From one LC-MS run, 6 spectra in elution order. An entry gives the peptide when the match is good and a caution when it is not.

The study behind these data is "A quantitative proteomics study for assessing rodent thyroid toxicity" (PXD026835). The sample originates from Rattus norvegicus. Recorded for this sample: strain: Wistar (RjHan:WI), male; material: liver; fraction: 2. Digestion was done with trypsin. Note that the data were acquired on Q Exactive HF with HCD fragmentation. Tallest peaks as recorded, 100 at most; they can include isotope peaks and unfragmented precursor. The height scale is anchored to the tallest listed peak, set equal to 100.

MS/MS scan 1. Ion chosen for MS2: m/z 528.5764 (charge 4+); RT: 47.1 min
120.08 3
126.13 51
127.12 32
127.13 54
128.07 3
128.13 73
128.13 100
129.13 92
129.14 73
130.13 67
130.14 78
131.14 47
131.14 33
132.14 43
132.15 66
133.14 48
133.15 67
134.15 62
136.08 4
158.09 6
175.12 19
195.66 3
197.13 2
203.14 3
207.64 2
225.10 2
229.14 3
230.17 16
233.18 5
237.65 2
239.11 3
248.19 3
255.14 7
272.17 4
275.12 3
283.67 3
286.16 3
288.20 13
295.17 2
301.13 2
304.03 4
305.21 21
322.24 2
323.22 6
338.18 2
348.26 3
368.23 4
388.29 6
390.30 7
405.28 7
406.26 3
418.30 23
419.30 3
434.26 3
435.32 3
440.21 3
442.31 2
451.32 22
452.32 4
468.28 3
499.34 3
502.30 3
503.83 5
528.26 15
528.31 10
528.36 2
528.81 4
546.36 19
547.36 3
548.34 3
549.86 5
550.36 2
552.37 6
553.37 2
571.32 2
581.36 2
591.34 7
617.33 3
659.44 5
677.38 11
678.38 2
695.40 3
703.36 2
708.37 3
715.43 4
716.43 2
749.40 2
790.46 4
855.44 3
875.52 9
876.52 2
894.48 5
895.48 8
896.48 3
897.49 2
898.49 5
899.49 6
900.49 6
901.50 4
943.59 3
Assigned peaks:
ion	m/z
y1+	451.32
y2++	442.31
y3++	499.34
y4++	549.86
b1+	418.30
b2+	546.36
b3+	659.44
b5+	875.52
a1+	390.30
cleaved tag	305.21
reporter ion	126.13
reporter ion	127.12
reporter ion	127.13
reporter ion	128.13
reporter ion	128.13
reporter ion	129.13
reporter ion	129.14
reporter ion	130.13
reporter ion	130.14
reporter ion	131.14
reporter ion	131.14
reporter ion	132.14
reporter ion	132.15
reporter ion	133.14
reporter ion	133.15
reporter ion	134.15
b1+ isotope	419.30
y1+ isotope	452.32
b2+ isotope	547.36
y4++ isotope	550.36
b5+ isotope	876.52
Peptide candidates:
* [+304.2071]-IQLTDHTNK[+304.2071]K[+304.2071] isolated at M+1 - 99%
Molecular formula: C75[13C]21H163N19[15N]6O26 | Intensity explained: 78% | Taxon: Rattus norvegicus

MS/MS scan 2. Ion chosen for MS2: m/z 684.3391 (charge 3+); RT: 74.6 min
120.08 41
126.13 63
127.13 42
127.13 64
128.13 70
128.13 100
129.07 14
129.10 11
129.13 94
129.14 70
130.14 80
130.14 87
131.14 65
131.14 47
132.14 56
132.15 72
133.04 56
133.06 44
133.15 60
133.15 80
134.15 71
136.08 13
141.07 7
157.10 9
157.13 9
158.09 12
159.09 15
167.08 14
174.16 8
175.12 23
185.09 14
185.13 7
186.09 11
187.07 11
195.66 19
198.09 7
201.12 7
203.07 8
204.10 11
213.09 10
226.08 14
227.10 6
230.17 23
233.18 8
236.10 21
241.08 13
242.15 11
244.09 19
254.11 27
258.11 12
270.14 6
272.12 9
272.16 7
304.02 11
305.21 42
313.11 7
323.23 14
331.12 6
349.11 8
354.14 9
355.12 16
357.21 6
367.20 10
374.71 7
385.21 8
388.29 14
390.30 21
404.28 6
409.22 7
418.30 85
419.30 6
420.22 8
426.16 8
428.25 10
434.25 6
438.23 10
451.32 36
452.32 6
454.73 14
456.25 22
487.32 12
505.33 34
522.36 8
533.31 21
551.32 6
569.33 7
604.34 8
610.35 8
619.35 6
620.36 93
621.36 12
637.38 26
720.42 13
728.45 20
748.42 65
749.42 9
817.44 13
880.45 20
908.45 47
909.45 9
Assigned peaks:
ion	m/z
y2+	204.10
b1+	418.30
b2+	505.33
b3+	620.36
b4+	748.42
b5+	908.45
y2-H2O+	186.09
y2-NH3+	187.07
b2-H2O+	487.32
a1+	390.30
a4+	720.42
a5+	880.45
internal PSS-H2O	254.11
internal PSS	272.12
internal SLA	272.16
internal SDQ-H2O	313.11
internal SDQ	331.12
internal PSSL	385.21
internal PSSLA	456.25
internal PSSLAI	569.33
immonium C(cam)	133.04
cleaved tag	305.21
reporter ion	126.13
reporter ion	127.13
reporter ion	127.13
reporter ion	128.13
reporter ion	128.13
reporter ion	129.13
reporter ion	129.14
reporter ion	130.14
reporter ion	130.14
reporter ion	131.14
reporter ion	131.14
reporter ion	132.14
reporter ion	132.15
reporter ion	133.15
reporter ion	133.15
reporter ion	134.15
b1+ isotope	419.30
b3+ isotope	621.36
b4+ isotope	749.42
b5+ isotope	909.45
Peptide candidates:
* [+304.2071]-ISDQC[+57.0215]PSSLAIQENAN - 90%
Molecular formula: C78[13C]7H140N22[15N]2O32S | Precursor error: -0.3 ppm | Intensity explained: 70% | Taxon: Rattus norvegicus

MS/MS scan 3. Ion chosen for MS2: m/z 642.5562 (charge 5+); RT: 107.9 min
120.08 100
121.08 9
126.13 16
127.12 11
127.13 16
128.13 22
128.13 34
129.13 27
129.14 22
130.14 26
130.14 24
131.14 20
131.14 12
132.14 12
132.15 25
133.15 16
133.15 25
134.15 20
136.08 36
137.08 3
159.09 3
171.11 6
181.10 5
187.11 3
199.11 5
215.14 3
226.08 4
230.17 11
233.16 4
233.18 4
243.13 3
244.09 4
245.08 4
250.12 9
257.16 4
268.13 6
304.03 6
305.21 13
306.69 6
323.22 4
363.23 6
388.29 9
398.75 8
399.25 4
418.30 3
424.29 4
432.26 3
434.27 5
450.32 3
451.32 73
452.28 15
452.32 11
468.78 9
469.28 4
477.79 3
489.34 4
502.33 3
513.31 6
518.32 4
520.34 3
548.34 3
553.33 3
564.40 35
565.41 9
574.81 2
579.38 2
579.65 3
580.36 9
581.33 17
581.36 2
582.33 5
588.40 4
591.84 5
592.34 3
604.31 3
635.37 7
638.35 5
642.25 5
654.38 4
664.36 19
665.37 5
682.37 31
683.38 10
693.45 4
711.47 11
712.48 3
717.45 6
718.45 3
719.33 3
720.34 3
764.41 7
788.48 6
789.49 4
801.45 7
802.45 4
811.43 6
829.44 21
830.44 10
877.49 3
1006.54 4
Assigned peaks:
ion	m/z
y1+	451.32
y2+	564.40
y3+	711.47
b1+	452.28
b2+	581.33
b3+	682.37
b4+	829.44
b3-H2O+	664.36
b4-H2O+	811.43
a1+	424.29
a2+	553.33
a3+	654.38
a4+	801.45
internal PT-CO	171.11
internal PT-H2O	181.10
internal SV	187.11
internal PT	199.11
internal EL-CO	215.14
internal EN-H2O	226.08
internal EL	243.13
internal EN	244.09
internal DE	245.08
internal SK[+304.2071]-H2O	502.33
internal SK[+304.2071]	520.34
internal K[+304.2071]D	548.34
internal SK[+304.2071]D	635.37
internal SK[+304.2071]DE	764.41
immonium F	120.08
immonium Y	136.08
cleaved tag	305.21
reporter ion	126.13
reporter ion	127.12
reporter ion	127.13
reporter ion	128.13
reporter ion	128.13
reporter ion	129.13
reporter ion	129.14
reporter ion	130.14
reporter ion	130.14
reporter ion	131.14
reporter ion	131.14
reporter ion	132.14
reporter ion	132.15
reporter ion	133.15
reporter ion	133.15
reporter ion	134.15
immonium F isotope	121.08
immonium Y isotope	137.08
y1+ isotope	452.32
y2+ isotope	565.41
b2+ isotope	582.33
b3-H2O+ isotope	665.37
b3+ isotope	683.38
y3+ isotope	712.48
a4+ isotope	802.45
b4+ isotope	830.44
Peptide candidates:
* [+304.2071]-FETFPTSVSK[+304.2071]DELENYFIK[+304.2071] isolated at M+2 - 90%
Molecular formula: C131[13C]21H231N25[15N]6O43 | Intensity explained: 80%

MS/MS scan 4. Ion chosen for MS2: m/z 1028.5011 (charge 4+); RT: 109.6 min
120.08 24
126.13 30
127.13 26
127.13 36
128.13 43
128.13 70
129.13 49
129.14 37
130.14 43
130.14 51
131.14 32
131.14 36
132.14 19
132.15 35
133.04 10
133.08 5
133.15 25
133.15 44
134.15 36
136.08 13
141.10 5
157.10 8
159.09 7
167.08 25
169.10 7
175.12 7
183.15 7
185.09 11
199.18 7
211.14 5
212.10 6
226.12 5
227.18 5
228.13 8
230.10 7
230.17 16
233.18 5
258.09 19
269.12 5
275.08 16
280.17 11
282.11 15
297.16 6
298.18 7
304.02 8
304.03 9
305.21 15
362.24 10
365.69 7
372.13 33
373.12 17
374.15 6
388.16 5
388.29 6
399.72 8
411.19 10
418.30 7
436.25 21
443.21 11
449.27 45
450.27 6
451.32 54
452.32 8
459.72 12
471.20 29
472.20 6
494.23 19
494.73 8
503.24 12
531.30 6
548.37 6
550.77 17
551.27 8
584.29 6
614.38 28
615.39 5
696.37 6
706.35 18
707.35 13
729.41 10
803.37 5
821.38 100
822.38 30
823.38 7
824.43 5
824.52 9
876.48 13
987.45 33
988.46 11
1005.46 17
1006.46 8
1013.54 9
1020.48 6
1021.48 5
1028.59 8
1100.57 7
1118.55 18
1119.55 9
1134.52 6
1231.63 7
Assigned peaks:
ion	m/z
y1+	451.32
y2+	614.38
y3+	729.41
y4+	876.48
y5+	1013.54
y6+	1100.57
b1+	362.24
b2+	449.27
b4+	706.35
b5+	821.38
b7+	1005.46
b8+	1118.55
b9+	1231.63
b5-H2O+	803.37
b7-H2O+	987.45
internal PSL-H2O	280.17
internal PSL	298.18
internal PC[+57.0215]D	373.12
internal LNC[+57.0215]	388.16
immonium F	120.08
immonium C(cam)	133.04
immonium Y	136.08
cleaved tag	305.21
reporter ion	126.13
reporter ion	127.13
reporter ion	127.13
reporter ion	128.13
reporter ion	128.13
reporter ion	129.13
reporter ion	129.14
reporter ion	130.14
reporter ion	130.14
reporter ion	131.14
reporter ion	131.14
reporter ion	132.14
reporter ion	132.15
reporter ion	133.15
reporter ion	133.15
reporter ion	134.15
b2+ isotope	450.27
y1+ isotope	452.32
y2+ isotope	615.39
b4+ isotope	707.35
b5+ isotope	822.38
b5+ 2nd isotope	823.38
b7-H2O+ isotope	988.46
b7+ isotope	1006.46
b8+ isotope	1119.55
Peptide candidates:
* [+304.2071]-GSPC[+57.0215]DPSLILNC[+57.0215]APC[+57.0215]N[+0.9840]VIC[+57.0215]SITFQSHFDYK[+304.2071] isolated at M+1 - 40%
* [+304.2071]-GSPC[+57.0215]DPSLILN[+0.9840]C[+57.0215]APC[+57.0215]NVIC[+57.0215]SITFQSHFDYK[+304.2071] isolated at M+1 - 35%
* [+304.2071]-GSPC[+57.0215]DPSLILNC[+57.0215]APC[+57.0215]NVIC[+57.0215]SITFQSHFDYK[+304.2071] isolated at M+2 - 15%

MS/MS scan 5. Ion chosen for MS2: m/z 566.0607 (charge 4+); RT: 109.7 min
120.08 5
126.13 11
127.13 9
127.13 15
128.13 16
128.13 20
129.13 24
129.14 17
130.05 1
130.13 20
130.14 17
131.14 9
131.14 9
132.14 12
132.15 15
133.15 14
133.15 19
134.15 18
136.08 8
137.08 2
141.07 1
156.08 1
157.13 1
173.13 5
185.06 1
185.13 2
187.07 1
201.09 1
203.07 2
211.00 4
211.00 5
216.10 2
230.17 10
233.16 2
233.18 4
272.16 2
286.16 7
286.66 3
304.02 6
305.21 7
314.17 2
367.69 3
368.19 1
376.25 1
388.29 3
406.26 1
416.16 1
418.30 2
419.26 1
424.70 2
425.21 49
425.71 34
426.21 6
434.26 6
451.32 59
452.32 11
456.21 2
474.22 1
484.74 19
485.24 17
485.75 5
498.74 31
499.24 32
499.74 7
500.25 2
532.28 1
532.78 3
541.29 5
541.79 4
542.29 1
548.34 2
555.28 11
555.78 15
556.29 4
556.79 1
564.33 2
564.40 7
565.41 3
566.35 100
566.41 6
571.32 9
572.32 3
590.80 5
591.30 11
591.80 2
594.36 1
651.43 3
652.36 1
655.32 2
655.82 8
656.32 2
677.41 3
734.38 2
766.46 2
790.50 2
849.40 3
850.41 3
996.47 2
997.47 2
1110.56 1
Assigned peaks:
ion	m/z
y1+	451.32
y2+	564.40
y3+	651.43
y4+	766.46
y5++	419.26
b1+	434.26
b2+	571.32
b2++	286.16
b3+	734.38
b3++	367.69
b4+	849.40
b4++	425.21
b5+	996.47
b5++	498.74
b6++	555.28
b7++	590.80
b8++	655.32
a1+	406.26
internal LA-CO	157.13
internal DS-H2O	185.06
internal LA	185.13
internal AD	187.07
internal AE	201.09
internal DS	203.07
internal LAE	314.17
internal HYD	416.16
immonium F	120.08
immonium Y	136.08
cleaved tag	305.21
reporter ion	126.13
reporter ion	127.13
reporter ion	127.13
reporter ion	128.13
reporter ion	128.13
reporter ion	129.13
reporter ion	129.14
reporter ion	130.13
reporter ion	130.14
reporter ion	131.14
reporter ion	131.14
reporter ion	132.14
reporter ion	132.15
reporter ion	133.15
reporter ion	133.15
reporter ion	134.15
immonium Y isotope	137.08
b2++ isotope	286.66
b3++ isotope	368.19
b4++ isotope	425.71
b4++ 2nd isotope	426.21
y1+ isotope	452.32
b5++ isotope	499.24
b5++ 2nd isotope	499.74
b5++ 3rd isotope	500.25
b6++ isotope	555.78
b6++ 2nd isotope	556.29
b6++ 3rd isotope	556.79
y2+ isotope	565.41
y2+ 2nd isotope	566.41
b2+ isotope	572.32
b7++ isotope	591.30
b7++ 2nd isotope	591.80
b8++ isotope	655.82
b8++ 2nd isotope	656.32
b4+ isotope	850.41
b5+ isotope	997.47
Peptide candidates:
* [+304.2071]-EHYDFLAELADSLK[+304.2071] isolated at M+2 - 99%
Molecular formula: C91[13C]14H161N19[15N]4O31 | Intensity explained: 74% | Taxon: Rattus norvegicus

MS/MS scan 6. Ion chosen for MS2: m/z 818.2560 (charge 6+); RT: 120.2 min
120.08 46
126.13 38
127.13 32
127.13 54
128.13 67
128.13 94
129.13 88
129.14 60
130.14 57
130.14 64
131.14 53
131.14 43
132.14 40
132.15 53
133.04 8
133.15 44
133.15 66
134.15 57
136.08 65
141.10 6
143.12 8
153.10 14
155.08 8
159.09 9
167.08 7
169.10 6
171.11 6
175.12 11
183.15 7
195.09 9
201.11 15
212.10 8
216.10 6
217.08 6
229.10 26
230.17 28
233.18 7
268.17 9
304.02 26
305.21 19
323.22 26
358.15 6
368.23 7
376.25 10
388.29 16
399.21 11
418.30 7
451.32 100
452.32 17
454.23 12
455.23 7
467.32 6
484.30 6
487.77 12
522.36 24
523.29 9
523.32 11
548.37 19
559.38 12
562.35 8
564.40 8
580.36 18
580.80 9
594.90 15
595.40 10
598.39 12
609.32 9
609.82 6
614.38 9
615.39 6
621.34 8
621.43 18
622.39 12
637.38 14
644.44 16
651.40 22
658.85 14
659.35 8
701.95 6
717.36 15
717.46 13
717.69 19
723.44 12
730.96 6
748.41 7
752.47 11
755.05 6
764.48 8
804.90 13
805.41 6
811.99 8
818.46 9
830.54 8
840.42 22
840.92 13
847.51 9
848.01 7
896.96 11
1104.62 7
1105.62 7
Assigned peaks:
ion	m/z
y1+	451.32
y2+	522.36
y3+	621.43
y4+	752.47
b1+	376.25
b2+	523.32
b3+	622.39
b4+	723.44
b7++	487.77
b8++	523.29
b9++	580.80
b10++	609.32
b11++	658.85
b13++	804.90
b14++	840.42
b15++	896.96
b18+++	717.36
b19+++	755.05
internal GI-CO	143.12
internal GI	171.11
internal HG	195.09
internal PM-CO	201.11
internal PM	229.10
internal GIP	268.17
internal YHG	358.15
internal GIPM	399.21
immonium F	120.08
immonium Y	136.08
cleaved tag	305.21
reporter ion	126.13
reporter ion	127.13
reporter ion	127.13
reporter ion	128.13
reporter ion	128.13
reporter ion	129.13
reporter ion	129.14
reporter ion	130.14
reporter ion	130.14
reporter ion	131.14
reporter ion	131.14
reporter ion	132.14
reporter ion	132.15
reporter ion	133.15
reporter ion	133.15
reporter ion	134.15
y1+ isotope	452.32
b10++ isotope	609.82
b11++ isotope	659.35
b18+++ isotope	717.69
b13++ isotope	805.41
b14++ isotope	840.92
Peptide candidates:
* [+304.2071]-AFVTHGGAN[+0.9840]GVYEAIYHGIPMIGIPMFGEQHDNIAHMVAK[+304.2071] isolated at M+2 - 90%
Molecular formula: C210[13C]14H339N53[15N]4O60S3 | Intensity explained: 75%